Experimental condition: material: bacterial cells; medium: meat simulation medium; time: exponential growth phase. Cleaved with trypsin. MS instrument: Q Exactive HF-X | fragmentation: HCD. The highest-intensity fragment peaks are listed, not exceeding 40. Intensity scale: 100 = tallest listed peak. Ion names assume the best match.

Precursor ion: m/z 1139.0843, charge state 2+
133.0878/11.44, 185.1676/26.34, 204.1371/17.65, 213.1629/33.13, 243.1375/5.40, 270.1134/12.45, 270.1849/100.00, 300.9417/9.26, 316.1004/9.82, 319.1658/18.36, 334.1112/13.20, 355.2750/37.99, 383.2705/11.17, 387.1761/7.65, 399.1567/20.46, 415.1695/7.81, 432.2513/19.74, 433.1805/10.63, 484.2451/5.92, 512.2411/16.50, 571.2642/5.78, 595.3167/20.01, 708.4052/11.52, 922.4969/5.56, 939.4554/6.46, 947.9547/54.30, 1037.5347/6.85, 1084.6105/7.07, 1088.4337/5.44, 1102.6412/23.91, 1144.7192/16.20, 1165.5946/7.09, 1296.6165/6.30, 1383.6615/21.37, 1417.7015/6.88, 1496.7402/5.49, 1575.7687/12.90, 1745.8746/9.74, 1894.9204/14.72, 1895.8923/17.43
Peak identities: y2 at 204.14 | y3 at 319.17 | y4 at 432.25 | y5 at 595.32 | y6 at 708.41 | y8 at 922.50 | y9 at 1037.53 | y10 at 1165.59 | y12 at 1383.66 | y13 at 1496.74 | y17²⁺ at 947.95 | b2 at 213.16 | b3 at 270.18 | b4 at 383.27 | a2 at 185.17 | a4 at 355.28 | EI internal at 243.14 | PGD internal at 270.11 | PGDE internal at 399.16 | PGDEI internal at 512.24
Candidates:
1. VIGLPGDEISMQDDVLYLN[Deamidated]GK [high]
Molecular formula: C100H161N23O35S; Share of listed intensity explained: 68%; Protein match: Signal peptidase I (lepB, A0A2R8A0B8); Order taken from the database: V1-I2, P5-E8, S10-M11, D14-V15, G20-K21